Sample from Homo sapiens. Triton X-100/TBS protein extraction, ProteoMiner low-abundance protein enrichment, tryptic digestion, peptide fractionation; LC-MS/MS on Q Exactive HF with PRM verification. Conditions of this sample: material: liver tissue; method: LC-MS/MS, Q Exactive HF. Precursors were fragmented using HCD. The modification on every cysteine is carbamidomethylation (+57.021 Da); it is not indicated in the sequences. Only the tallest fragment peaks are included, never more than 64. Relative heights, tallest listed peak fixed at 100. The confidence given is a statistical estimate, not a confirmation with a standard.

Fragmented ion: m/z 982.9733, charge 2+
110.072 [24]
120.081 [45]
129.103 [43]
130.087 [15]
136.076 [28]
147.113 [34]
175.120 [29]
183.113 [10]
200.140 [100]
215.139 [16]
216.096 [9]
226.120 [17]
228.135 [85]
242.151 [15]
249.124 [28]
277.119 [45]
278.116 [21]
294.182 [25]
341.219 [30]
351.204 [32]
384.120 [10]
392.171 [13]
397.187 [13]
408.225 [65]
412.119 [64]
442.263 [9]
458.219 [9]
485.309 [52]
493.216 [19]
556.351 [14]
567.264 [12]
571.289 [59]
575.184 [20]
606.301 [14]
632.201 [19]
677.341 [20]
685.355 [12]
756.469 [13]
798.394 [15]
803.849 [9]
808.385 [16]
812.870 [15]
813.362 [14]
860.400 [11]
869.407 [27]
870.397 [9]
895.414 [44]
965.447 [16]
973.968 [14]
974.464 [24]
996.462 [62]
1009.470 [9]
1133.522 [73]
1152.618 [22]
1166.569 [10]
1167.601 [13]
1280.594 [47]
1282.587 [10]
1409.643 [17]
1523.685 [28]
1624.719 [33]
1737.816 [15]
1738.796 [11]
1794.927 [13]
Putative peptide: NILTNEFHTSMALTGCR
Est. probability: 0.99
PTMs: only the fixed ones
Monoisotopic mass: 1963.9244 Da
Share of listed intensity explained: 56%
Bonds covered: 14 of 16
Source protein: 2-Hydroxyacid oxidase 2 (HAO2, Q9NYQ3)
Protein's organism: Homo sapiens
What each peak is:
110.072 [24] imm H
120.081 [45] imm F
129.103 [43] none
130.087 [15] none
136.076 [28] none
147.113 [34] none
175.120 [29] y1+
183.113 [10] none
200.140 [100] a2+
215.139 [16] int LT
216.096 [9] int TN
226.120 [17] none
228.135 [85] b2+
242.151 [15] none
249.124 [28] int EF-CO
277.119 [45] int EF
278.116 [21] none
294.182 [25] none
341.219 [30] b3+
351.204 [32] none
384.120 [10] none
392.171 [13] y3+
397.187 [13] none
408.225 [65] none
412.119 [64] none
442.263 [9] b4+
458.219 [9] none
485.309 [52] none
493.216 [19] y4+
556.351 [14] none
567.264 [12] y10++
571.289 [59] none
575.184 [20] none
606.301 [14] y5+
632.201 [19] none
677.341 [20] y6+
685.355 [12] b6+
756.469 [13] none
798.394 [15] none
803.849 [9] none
808.385 [16] y7+
812.870 [15] y14++
813.362 [14] none
860.400 [11] y15-H2O++
869.407 [27] y15++
870.397 [9] none
895.414 [44] y8+
965.447 [16] none
973.968 [14] precursor-H2O++
974.464 [24] precursor-NH3++
996.462 [62] y9+
1009.470 [9] none
1133.522 [73] y10+
1152.618 [22] none
1166.569 [10] none
1167.601 [13] none
1280.594 [47] y11+
1282.587 [10] none
1409.643 [17] y12+
1523.685 [28] y13+
1624.719 [33] y14+
1737.816 [15] y15+
1738.796 [11] none
1794.927 [13] none